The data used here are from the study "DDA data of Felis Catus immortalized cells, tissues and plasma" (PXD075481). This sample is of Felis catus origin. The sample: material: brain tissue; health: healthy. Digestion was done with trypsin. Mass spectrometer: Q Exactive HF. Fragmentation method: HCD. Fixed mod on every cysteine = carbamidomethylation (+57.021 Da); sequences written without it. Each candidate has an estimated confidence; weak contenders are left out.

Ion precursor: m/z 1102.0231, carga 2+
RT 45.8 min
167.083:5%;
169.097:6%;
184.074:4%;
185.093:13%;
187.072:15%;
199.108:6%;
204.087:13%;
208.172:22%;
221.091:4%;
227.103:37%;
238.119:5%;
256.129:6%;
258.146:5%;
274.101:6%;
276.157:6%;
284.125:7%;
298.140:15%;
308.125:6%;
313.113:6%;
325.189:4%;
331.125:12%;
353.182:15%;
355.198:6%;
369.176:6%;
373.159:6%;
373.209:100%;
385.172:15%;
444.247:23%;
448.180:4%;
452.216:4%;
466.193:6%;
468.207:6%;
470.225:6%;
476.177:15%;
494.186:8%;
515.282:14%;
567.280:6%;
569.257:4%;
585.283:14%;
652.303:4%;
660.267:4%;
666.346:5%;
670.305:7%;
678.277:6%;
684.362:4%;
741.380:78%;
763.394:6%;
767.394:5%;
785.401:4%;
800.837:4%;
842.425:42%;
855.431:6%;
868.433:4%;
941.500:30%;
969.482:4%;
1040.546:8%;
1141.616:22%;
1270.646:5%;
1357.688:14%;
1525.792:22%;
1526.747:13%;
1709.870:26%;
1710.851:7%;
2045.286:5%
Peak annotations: internal PS-H2O 167.08; internal PA 169.10; internal PS 185.09; internal GE 187.07; internal TP 199.11; b2 221.09; internal EP 227.10; internal SPA-H2O 238.12; internal SPA 256.13; y2-H2O 258.15; y2 276.16; internal GEP 284.13; internal PEA 298.14; b3 308.13; internal GSGE 331.13; internal PSPA 353.18; y3-H2O 355.20; internal PEAA 369.18; y3 373.21; internal PASE 385.17; y4 444.25; a5 466.19; b5-H2O 476.18; b5 494.19; y5 515.28; internal PSPASE 569.26; b7-H2O 660.27; b7 678.28; y7 741.38; y15++ 763.39; y8 842.43; y17++ 855.43; y9 941.50; y10 1040.55; y11 1141.62; y12 1270.65; y13 1357.69; y15 1525.79; y17 1709.87
What it could be: {"YGSGEPSPASETVVTPEAAPEK": "99%"}
PTMs: none
Chemical formula: C95H147N23O37
Calculated mass: 2202.0328 Da
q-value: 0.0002
Source protein: L1 cell adhesion molecule (L1CAM, A0ABI7VRW1)
Taxon: Felis catus
Neutral mass: 2202.032 Da
Order not shown by the fragments: Y1-G2, G4-E5, P6-S7, P8-A9, P16-E17, E21-K22